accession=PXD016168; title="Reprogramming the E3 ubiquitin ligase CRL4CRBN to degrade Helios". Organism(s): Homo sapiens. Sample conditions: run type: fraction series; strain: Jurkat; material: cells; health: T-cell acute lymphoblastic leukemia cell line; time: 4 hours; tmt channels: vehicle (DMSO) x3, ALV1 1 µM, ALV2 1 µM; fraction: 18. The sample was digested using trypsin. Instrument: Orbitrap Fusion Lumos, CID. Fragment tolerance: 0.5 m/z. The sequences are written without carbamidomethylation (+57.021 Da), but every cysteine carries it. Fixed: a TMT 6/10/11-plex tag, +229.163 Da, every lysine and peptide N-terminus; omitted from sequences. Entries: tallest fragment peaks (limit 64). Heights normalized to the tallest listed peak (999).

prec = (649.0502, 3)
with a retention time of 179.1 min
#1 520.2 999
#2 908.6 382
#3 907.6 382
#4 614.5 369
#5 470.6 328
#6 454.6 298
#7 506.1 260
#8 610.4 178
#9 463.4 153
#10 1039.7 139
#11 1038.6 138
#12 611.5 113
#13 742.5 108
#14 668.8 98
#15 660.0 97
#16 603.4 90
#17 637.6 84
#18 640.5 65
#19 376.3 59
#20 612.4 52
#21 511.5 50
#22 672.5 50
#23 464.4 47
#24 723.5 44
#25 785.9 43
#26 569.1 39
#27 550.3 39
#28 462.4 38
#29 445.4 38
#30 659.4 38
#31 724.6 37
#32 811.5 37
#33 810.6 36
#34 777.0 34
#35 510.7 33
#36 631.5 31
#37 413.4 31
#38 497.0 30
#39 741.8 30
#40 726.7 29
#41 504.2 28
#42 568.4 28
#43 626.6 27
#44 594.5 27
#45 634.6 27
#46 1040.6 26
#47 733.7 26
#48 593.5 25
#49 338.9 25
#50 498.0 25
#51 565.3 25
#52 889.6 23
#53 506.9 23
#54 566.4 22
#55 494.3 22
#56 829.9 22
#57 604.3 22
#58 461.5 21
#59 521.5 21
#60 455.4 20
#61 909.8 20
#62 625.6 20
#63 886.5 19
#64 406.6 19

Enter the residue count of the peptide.
13 residues in total.

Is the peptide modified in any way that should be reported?
No, there is none to report.

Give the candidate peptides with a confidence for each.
{"LLHTMNVPSLFSK": "99%"}

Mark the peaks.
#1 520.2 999 [b7^2]
#2 908.6 382 [n/a]
#3 907.6 382 [y6]
#4 614.5 369 [n/a]
#5 470.6 328 [b6^2]
#6 454.6 298 [y6^2]
#7 506.1 260 [n/a]
#8 610.4 178 [y3]
#9 463.4 153 [y2]
#10 1039.7 139 [n/a]
#11 1038.6 138 [b7]
#12 611.5 113 [n/a]
#13 742.5 108 [n/a]
#14 668.8 98 [b10^2]
#15 660.0 97 [n/a]
#16 603.4 90 [n/a]
#17 637.6 84 [n/a]
#18 640.5 65 [n/a]
#19 376.3 59 [y1]
#20 612.4 52 [n/a]
#21 511.5 50 [n/a]
#22 672.5 50 [n/a]
#23 464.4 47 [y2 13C]
#24 723.5 44 [y4]
#25 785.9 43 [n/a]
#26 569.1 39 [n/a]
#27 550.3 39 [n/a]
#28 462.4 38 [n/a]
#29 445.4 38 [n/a]
#30 659.4 38 [n/a]
#31 724.6 37 [n/a]
#32 811.5 37 [n/a]
#33 810.6 36 [y5]
#34 777.0 34 [n/a]
#35 510.7 33 [n/a]
#36 631.5 31 [n/a]
#37 413.4 31 [n/a]
#38 497.0 30 [n/a]
#39 741.8 30 [n/a]
#40 726.7 29 [n/a]
#41 504.2 28 [n/a]
#42 568.4 28 [b8^2]
#43 626.6 27 [n/a]
#44 594.5 27 [n/a]
#45 634.6 27 [n/a]
#46 1040.6 26 [n/a]
#47 733.7 26 [n/a]
#48 593.5 25 [b3]
#49 338.9 25 [n/a]
#50 498.0 25 [n/a]
#51 565.3 25 [n/a]
#52 889.6 23 [n/a]
#53 506.9 23 [n/a]
#54 566.4 22 [n/a]
#55 494.3 22 [n/a]
#56 829.9 22 [n/a]
#57 604.3 22 [n/a]
#58 461.5 21 [n/a]
#59 521.5 21 [n/a]
#60 455.4 20 [n/a]
#61 909.8 20 [n/a]
#62 625.6 20 [n/a]
#63 886.5 19 [n/a]
#64 406.6 19 [n/a]

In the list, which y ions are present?
y1, y2, y3, y4, y5 and y6.

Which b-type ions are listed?
b3, b6, b7, b8 and b10.

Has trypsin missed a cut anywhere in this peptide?
None.

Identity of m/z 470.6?
For m/z 470.6, the assignment is b6^2: the first 6 residues (LLHTMN), charge 2+.